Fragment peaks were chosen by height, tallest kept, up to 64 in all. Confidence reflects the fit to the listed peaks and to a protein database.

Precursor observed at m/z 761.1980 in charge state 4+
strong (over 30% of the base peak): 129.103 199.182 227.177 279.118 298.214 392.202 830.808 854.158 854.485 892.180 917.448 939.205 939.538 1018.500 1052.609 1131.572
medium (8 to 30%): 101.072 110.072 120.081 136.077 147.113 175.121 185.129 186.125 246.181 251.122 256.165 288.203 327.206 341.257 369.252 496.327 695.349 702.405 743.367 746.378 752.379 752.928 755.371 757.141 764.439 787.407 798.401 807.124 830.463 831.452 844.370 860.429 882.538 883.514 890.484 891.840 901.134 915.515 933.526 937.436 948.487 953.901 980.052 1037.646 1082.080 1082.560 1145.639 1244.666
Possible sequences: {"LLAALAAEGKPQDPLFQQIVAKKDHLVK": 0.90}
Elemental formula: C140H233N37O38
Mass error: +6.3 ppm
Observed mass: 3040.763 Da
Order not fixed by the main ion series: A7-D13, P14-I19, A21-D24, H25-L26
Fragment matches:
- imm Q, 101.072
- imm H, 110.072
- imm F, 120.081
- y_1-H2O, 129.103
- y_1, 147.113
- a_2, 199.182
- b_2, 227.177
- y_2, 246.181
- int LAA, 256.165
- b_3, 298.214
- int AALA, 327.206
- y_3-H2O, 341.257
- b_4, 369.252
- y_4, 496.327
- y_22+++, 830.463
- y_23+++, 854.158
- y_23+++ iso1, 854.485
- y_15++, 882.538
- y_24+++, 891.840
- y_24+++ iso1, 892.180
- y_25+++, 915.515
- y_26+++, 939.205
- y_26+++ iso1, 939.538
- y_9, 1037.646
- b_20++, 1052.609
Further peaks fit a co-eluting peptide: FMLITGNTAGNDLR, 2+, precursor 761.89. Ions: y_1 175.121, b_2 279.118, y_2 288.203, b_3 392.202, y_7 746.378, y_8 860.429, y_9 917.448, y_10 1018.500, y_12 1244.666

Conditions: Biological source: Acididesulfobacillus acetoxydans. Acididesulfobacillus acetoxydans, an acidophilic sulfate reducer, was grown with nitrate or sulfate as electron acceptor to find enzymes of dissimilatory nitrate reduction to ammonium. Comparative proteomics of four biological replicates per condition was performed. Experimental condition: strain: DSM 29876; material: cells; medium: anoxic basal medium with glycerol and yeast extract; time: mid-exponential phase; treatment: nitrate as electron acceptor (20 mM nitrate). Digestion was done with trypsin. MS/MS on Orbitrap Exploris 480, fragmentation by HCD.